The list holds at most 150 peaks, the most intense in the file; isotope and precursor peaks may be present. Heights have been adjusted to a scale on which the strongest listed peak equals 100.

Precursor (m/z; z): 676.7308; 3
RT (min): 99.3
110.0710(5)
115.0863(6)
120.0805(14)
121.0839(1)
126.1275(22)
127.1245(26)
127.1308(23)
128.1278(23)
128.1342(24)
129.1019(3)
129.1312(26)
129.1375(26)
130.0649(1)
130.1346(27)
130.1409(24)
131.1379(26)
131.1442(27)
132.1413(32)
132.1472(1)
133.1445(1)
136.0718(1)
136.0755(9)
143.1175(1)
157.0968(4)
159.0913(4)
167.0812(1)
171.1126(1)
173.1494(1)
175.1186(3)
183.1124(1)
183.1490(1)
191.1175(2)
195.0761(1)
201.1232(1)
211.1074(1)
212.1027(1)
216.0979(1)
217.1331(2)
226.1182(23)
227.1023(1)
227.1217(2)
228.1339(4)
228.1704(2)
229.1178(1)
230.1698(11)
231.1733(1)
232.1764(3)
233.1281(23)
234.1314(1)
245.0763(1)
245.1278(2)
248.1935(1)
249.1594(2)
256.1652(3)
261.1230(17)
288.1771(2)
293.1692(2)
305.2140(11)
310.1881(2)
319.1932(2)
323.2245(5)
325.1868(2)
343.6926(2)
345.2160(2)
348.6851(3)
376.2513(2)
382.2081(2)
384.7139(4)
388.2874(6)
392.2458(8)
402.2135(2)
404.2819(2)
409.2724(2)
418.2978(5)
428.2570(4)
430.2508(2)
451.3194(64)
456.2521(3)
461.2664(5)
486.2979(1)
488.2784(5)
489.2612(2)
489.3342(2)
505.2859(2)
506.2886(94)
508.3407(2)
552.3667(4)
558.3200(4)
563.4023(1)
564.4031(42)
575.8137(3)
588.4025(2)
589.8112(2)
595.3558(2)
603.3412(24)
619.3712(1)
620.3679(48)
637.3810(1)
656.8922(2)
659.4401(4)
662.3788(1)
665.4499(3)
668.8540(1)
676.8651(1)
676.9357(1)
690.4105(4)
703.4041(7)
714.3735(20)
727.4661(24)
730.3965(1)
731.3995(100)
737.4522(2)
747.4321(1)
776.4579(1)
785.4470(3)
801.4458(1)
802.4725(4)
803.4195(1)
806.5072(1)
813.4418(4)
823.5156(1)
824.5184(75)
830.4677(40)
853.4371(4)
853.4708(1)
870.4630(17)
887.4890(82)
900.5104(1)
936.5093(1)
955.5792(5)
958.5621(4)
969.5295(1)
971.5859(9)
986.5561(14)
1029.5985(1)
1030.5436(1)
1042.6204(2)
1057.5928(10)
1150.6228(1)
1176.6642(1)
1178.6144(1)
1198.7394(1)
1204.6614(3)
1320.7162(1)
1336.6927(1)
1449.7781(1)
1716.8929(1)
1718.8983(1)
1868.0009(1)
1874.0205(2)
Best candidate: (tmtpro)-SNPQVGVAFPYIK(tmtpro) - high, 99%
Modified residues: a TMTpro tag on the N-terminus and a TMTpro tag on K13 | Formula: C83[13C]14H152N18[15N]4O24 | Theoretical neutral mass: 2027.1701 Da | Precursor error: +0.2 ppm | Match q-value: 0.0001 | Neutral mass: 2027.171 Da | Order not shown by the fragments: none
Peaks accounted for: y1+ 451.3194, y2+ 564.4031, y3+ 727.4661, y4+ 824.5184, y5+ 971.5859, y5++ 486.2979, y6+ 1042.6204, b1+ 392.2458, b2+ 506.2886, b3+ 603.3412, b4+ 731.3995, b5+ 830.4677, b6+ 887.4890, b7+ 986.5561, b8+ 1057.5928, b9+ 1204.6614, y4-H2O+ 806.5072, b2-H2O+ 488.2784, b2-NH3+ 489.2612, b4-NH3+ 714.3735, b5-NH3+ 813.4418, b6-NH3+ 870.4630, b7-NH3+ 969.5295, a4+ 703.4041, a5+ 802.4725, a7+ 958.5621, a8+ 1029.5985, a9+ 1176.6642, int VG-CO 129.1019, int VA-CO 143.1175, int VG 157.0968, int VA 171.1126, int NP 212.1027, int FP-CO 217.1331, int PQ 226.1182, int QV 228.1339, int PY-CO 233.1281, int FP 245.1278, int VGV 256.1652, int PY 261.1230, int PQV 325.1868, int PQVG 382.2081, imm(F) 120.0805, imm(Y) 136.0755, intact tag 305.2140, reporter ion 126.1275, reporter ion 127.1245, reporter ion 127.1308, reporter ion 128.1278, reporter ion 128.1342, reporter ion 129.1312, reporter ion 129.1375, reporter ion 130.1346, reporter ion 130.1409, reporter ion 131.1379, reporter ion 131.1442, reporter ion 132.1413, reporter ion 132.1472, reporter ion 133.1445, imm(F) isotope 121.0839, int PQ isotope 227.1217, int PY-CO isotope 234.1314

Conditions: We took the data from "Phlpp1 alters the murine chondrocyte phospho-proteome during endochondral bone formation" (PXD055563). This one is from Mus musculus. Conditions of this sample: material: chondrocytes; extract: total protein (unenriched); fraction: 04. Enzymatic digestion was performed using trypsin. Source instrument: Orbitrap Fusion Lumos.